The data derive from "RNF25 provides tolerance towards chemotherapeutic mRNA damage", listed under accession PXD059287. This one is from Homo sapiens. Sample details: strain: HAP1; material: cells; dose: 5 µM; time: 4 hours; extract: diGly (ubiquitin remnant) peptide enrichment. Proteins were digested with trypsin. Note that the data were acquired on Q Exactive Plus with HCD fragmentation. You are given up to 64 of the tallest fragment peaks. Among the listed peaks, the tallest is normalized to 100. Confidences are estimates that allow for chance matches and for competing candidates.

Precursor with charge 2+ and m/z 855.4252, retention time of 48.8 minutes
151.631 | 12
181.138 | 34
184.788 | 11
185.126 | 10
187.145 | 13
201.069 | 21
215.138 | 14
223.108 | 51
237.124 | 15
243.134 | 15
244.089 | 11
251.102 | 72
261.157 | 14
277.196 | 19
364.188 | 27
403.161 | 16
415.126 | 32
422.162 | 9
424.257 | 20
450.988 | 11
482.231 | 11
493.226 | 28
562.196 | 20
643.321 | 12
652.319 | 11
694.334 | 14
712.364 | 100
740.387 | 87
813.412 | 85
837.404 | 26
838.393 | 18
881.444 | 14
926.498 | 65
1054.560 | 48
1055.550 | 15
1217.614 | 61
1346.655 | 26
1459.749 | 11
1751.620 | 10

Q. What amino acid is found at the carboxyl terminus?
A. R, that is, arginine.

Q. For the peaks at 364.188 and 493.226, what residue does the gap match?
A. A difference of 129.038 is observed; it matches glutamate (E), residue mass 129.043.

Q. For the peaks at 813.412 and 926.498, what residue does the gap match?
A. The gap amounts to 113.086; the matching residue is leucine or isoleucine (L/I) at residue mass 113.084.

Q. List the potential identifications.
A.
1. SYIEYQLTPTNTNR(+10) 0.99

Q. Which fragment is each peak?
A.
185.126,y1+
712.364,y6+
813.412,y7+
926.498,y8+
1054.560,y9+
1217.614,y10+
1346.655,y11+
1459.749,y12+
251.102,b2+
364.188,b3+
493.226,b4+
223.108,a2+
187.145,internal LT-CO
215.138,internal LT
243.134,internal IE

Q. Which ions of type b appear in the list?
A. b2, b3 and b4.